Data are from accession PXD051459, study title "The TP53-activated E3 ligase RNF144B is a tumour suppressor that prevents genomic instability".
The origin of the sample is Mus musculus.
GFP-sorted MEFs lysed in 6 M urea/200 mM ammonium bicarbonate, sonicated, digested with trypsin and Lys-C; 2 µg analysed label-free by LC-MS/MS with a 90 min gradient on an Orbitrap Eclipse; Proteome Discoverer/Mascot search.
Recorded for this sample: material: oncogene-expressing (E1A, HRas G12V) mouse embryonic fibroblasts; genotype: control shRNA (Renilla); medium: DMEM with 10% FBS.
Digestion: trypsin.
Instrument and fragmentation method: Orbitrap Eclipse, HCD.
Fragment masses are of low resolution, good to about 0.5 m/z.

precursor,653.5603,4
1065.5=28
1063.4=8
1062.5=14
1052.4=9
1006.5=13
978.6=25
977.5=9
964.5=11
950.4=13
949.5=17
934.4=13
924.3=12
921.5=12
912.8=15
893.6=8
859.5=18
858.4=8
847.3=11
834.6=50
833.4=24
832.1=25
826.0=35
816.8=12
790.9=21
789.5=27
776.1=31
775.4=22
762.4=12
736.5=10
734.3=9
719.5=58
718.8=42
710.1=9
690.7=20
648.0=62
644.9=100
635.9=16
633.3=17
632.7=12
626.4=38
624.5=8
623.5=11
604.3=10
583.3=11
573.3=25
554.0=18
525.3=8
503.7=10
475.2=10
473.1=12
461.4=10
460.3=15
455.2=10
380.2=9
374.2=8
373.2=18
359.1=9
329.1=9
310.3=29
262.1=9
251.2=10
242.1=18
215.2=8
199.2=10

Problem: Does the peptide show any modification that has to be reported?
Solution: Yes, this peptide carries carbamidomethylation on C8 and carbamidomethylation on C19.

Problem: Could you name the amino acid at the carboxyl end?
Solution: The residue is lysine (K).

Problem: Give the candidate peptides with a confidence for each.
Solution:
* KETPGLYC[Carbamidomethyl]LLGDVLQDHSC[Carbamidomethyl]YDK 99%

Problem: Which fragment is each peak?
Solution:
| m/z | ion |
|---|---|
| 262.1 | y(2) |
| 924.3 | y(7) |
| 1052.4 | y(8) |
| 690.7 | y(11) 2+ |
| 718.8 | y(12) 2+ |
| 775.4 | y(13) 2+ |
| 832.1 | y(14) 2+ |
| 359.1 | b(3) |
| 626.4 | b(6) |
| 789.5 | b(7) |
| 949.5 | b(8) |
| 1062.5 | b(9) |
| 950.4 | b(8) 13C |
| 1063.4 | b(9) 13C |

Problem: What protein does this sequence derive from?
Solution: Tetratricopeptide repeat protein 27 (Ttc27, Q8CD92), residues 500 to 521.

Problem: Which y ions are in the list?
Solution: y2, y7, y8, y11, y12, y13 and y14.

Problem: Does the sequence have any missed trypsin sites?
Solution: Yes: after K1 (1 in all).